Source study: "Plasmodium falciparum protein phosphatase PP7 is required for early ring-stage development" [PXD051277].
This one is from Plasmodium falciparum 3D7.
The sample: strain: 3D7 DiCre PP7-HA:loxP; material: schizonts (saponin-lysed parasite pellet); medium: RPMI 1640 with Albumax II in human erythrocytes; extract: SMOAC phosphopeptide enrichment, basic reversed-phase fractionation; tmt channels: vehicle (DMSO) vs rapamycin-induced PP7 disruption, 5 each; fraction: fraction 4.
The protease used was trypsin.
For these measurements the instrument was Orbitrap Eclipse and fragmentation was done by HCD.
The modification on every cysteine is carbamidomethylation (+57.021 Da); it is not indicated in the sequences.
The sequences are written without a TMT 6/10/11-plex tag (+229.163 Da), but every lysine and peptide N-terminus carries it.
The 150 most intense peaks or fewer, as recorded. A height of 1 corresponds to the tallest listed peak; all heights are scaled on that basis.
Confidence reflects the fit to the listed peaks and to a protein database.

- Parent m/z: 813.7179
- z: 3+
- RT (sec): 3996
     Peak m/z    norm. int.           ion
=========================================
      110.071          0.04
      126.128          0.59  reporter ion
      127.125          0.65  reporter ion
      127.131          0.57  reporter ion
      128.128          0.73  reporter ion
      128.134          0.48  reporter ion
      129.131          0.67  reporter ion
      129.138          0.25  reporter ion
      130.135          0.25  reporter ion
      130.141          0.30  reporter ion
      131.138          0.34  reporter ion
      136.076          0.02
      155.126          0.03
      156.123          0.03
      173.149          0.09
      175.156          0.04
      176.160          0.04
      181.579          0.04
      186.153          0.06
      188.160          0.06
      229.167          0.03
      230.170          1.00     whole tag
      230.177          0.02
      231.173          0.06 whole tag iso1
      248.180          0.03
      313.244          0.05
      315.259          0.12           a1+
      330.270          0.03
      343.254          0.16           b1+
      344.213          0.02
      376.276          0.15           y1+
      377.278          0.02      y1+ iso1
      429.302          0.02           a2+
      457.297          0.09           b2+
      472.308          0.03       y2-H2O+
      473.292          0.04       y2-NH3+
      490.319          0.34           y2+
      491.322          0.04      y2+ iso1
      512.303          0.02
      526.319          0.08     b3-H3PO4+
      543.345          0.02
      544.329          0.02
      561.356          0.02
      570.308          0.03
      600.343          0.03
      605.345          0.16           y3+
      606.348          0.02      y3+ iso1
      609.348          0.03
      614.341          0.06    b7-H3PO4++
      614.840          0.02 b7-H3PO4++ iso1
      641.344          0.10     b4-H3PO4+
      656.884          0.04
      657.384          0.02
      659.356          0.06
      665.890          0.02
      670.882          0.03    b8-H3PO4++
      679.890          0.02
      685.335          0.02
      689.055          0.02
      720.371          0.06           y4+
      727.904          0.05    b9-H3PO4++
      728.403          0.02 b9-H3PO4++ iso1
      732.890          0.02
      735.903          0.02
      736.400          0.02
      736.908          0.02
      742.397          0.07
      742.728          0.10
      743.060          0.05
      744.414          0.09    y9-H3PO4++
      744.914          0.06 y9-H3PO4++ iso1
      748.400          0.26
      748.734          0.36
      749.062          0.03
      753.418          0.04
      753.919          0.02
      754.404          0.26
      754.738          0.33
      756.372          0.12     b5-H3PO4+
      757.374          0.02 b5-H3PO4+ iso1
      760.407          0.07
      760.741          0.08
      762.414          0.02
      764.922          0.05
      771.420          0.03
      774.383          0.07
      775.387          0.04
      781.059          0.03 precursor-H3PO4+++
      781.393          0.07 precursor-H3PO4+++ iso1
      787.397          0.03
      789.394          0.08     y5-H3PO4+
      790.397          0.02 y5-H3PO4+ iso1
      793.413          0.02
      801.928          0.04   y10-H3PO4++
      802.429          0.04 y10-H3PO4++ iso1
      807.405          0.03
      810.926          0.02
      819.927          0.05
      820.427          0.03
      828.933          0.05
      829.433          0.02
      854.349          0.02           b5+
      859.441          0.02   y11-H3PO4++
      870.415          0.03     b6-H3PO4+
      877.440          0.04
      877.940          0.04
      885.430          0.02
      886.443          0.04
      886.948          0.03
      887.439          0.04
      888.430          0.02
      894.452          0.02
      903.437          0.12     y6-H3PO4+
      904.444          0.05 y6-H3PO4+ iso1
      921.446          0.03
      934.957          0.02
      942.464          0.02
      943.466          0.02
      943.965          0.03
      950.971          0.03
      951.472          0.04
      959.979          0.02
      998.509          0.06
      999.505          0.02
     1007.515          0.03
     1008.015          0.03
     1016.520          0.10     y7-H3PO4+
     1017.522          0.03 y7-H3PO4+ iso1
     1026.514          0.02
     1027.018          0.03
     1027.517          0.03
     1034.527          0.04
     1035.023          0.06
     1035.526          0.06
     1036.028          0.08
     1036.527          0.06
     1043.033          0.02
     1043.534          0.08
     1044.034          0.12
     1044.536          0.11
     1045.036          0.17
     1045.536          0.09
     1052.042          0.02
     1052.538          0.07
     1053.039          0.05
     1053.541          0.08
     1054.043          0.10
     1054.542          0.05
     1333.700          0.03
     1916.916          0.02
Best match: LNS(ph)DDNKLNS(ph)DDNK
Probability: 99%
Could also be: -
Mods: phosphorylation on S3 and phosphorylation on S10 | Calculated mass: 2438.1336 Da | Error: -0.7 ppm | Share of listed intensity explained: 62% | Bond coverage: 7 of 13 | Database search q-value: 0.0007 | Protein's organism: Plasmodium falciparum | Order taken from the database: S3-D5, N6-S10